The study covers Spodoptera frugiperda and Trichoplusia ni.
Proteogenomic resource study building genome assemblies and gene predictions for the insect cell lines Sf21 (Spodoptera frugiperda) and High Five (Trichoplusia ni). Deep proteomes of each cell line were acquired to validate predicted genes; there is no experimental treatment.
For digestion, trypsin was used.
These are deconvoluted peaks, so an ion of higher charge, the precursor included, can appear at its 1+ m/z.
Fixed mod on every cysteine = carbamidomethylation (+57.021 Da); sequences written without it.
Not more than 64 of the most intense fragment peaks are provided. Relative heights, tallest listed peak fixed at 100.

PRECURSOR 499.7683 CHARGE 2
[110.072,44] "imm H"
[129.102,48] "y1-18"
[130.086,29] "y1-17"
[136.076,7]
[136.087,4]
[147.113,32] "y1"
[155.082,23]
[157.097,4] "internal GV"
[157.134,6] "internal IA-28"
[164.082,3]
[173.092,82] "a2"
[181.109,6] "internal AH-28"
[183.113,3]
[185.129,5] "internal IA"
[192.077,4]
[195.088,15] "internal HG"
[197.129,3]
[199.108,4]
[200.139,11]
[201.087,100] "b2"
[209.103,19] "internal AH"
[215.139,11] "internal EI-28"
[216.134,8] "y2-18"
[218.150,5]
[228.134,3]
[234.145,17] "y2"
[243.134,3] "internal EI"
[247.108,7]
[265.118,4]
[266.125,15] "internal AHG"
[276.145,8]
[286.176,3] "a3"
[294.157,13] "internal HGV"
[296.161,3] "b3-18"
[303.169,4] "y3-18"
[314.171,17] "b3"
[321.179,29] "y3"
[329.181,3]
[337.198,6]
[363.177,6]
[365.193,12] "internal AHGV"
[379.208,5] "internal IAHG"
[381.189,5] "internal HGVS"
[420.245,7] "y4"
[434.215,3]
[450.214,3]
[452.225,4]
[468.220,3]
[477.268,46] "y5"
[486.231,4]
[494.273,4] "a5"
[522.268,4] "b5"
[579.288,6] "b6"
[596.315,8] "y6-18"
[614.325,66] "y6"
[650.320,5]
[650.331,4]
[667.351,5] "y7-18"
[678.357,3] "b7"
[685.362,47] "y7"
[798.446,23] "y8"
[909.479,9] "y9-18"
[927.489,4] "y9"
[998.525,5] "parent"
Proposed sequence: AEIAHGVSSK
Probability correct: 99%
Competing matches: -
Modified residues: none | Chemical formula: C42H71N13O15 | Theoretical neutral mass: 997.5193 Da | Explained intensity: 86% | Bond coverage: 9 of 9 | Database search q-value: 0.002 | Termini: one end was not made by the enzyme | Residues the ladder does not order: none